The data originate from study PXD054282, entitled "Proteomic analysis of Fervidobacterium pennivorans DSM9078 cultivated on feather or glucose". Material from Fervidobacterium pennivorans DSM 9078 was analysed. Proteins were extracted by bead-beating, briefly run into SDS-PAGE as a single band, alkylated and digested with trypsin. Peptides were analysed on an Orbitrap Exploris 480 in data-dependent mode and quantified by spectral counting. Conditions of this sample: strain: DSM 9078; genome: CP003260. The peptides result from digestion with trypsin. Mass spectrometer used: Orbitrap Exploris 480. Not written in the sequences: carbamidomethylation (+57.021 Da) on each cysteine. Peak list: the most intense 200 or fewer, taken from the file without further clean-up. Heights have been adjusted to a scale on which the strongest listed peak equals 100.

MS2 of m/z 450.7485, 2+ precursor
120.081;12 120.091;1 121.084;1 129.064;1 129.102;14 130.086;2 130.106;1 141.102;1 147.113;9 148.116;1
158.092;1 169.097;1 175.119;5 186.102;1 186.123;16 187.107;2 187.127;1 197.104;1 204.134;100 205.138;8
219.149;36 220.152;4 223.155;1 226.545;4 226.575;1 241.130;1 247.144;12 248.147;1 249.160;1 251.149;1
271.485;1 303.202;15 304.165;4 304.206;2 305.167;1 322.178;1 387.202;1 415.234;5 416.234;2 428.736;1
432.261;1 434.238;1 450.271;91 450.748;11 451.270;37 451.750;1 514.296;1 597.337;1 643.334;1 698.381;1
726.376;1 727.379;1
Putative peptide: TREPIER
How sure: 0.90
PTMs: none; Molecular formula: C37H65N13O13; Precursor error: -0.0 ppm; Intensity explained: 7%; Backbone bonds with an ion: 4 of 6
Fragment matches:
mz,ion
175.12,y1
304.17,y2
514.30,y4
643.33,y5
322.18,y5(2+)
387.20,b3
597.34,b5
726.38,b6
158.09,y1-17
241.13,b2-17
698.38,a6
450.75,parent(2+)
305.17,y2 isotope
727.38,b6 isotope